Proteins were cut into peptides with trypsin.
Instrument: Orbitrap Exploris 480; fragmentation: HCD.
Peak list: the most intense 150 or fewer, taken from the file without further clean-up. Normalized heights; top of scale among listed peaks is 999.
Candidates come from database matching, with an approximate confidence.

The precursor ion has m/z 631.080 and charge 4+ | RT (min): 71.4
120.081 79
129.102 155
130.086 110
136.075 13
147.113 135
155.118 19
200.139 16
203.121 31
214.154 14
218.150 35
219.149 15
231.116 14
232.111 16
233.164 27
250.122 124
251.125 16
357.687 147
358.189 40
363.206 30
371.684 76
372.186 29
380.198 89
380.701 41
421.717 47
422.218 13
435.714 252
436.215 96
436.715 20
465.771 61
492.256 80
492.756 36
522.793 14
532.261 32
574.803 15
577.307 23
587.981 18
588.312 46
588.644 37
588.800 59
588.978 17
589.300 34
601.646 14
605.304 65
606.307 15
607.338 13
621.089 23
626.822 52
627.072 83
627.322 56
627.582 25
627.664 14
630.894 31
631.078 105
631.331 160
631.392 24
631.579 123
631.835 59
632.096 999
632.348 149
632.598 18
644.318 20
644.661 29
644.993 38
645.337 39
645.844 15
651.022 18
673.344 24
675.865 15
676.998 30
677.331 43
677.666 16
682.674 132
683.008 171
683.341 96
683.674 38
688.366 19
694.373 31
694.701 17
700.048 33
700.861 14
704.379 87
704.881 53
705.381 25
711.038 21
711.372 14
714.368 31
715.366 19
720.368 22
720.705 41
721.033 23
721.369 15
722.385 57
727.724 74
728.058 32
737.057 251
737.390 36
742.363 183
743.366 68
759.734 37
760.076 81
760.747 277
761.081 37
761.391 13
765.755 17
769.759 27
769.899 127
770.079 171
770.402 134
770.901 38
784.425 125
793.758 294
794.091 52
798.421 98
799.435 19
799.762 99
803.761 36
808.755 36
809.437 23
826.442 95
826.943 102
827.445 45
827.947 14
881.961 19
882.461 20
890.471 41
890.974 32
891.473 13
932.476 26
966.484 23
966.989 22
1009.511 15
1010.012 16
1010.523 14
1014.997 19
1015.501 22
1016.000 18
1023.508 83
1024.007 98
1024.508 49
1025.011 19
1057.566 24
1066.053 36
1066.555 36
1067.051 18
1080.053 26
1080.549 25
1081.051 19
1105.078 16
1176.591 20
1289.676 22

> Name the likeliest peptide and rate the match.
ADRVYHQLMGHRPQLENLLCK
Confidence in the match: secure, 99%

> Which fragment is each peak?
129.102 [y(1)-H2O], 130.086 [y(1)-NH3], 136.075 [Imm-Y], 147.113 [y(1)], 232.111 [y(2)-H2O], 250.122 [y(2)], 251.125 [y(2) M+1], 363.206 [y(3)], 371.684 [b(6)++], 372.186 [b(6)++ M+1], 435.714 [b(7)++], 436.215 [b(7)++ M+1], 436.715 [b(7)++ M+2], 492.256 [b(8)++], 492.756 [b(8)++ M+1], 577.307 [a(5)], 601.646 [b(15)+++], 605.304 [b(5)], 606.307 [b(5) M+1], 607.338 [y(10)++], 626.822 [precursor-NH3++++], 627.072 [precursor-NH3++++ M+1], 627.322 [precursor-NH3++++ M+2], 631.078 [precursor++++], 631.331 [precursor++++ M+1], 631.579 [precursor++++ M+2], 631.835 [precursor++++ M+3], 644.661 [b(16)+++], 644.993 [b(16)+++ M+1], 675.865 [y(11)++], 682.674 [b(17)+++], 683.008 [b(17)+++ M+1], 683.341 [b(17)+++ M+2], 683.674 [b(17)+++ M+3], 704.379 [y(12)++], 704.881 [y(12)++ M+1], 705.381 [y(12)++ M+2], 714.368 [a(6)], 715.366 [a(6) M+1], 720.368 [b(18)+++], 720.705 [b(18)+++ M+1], 721.033 [b(18)+++ M+2], 721.369 [b(18)+++ M+3], 742.363 [b(6)], 743.366 [b(6) M+1], 761.391 [y(13)-NH3++], 769.899 [y(13)++], 770.402 [y(13)++ M+1], 770.901 [y(13)++ M+2], 826.442 [y(14)++], 826.943 [y(14)++ M+1], 827.445 [y(14)++ M+2], 827.947 [y(14)++ M+3], 881.961 [y(15)-NH3++], 882.461 [y(15)-NH3++ M+1], 890.471 [y(15)++], 890.974 [y(15)++ M+1], 891.473 [y(15)++ M+2], 966.484 [b(16)++], 966.989 [b(16)++ M+1], 1014.997 [b(17)-NH3++], 1015.501 [b(17)-NH3++ M+1], 1016.000 [b(17)-NH3++ M+2], 1023.508 [b(17)++], 1024.007 [b(17)++ M+1], 1024.508 [b(17)++ M+2], 1025.011 [b(17)++ M+3], 1057.566 [y(9)], 1080.053 [b(18)++], 1080.549 [b(18)++ M+1], 1081.051 [b(18)++ M+2]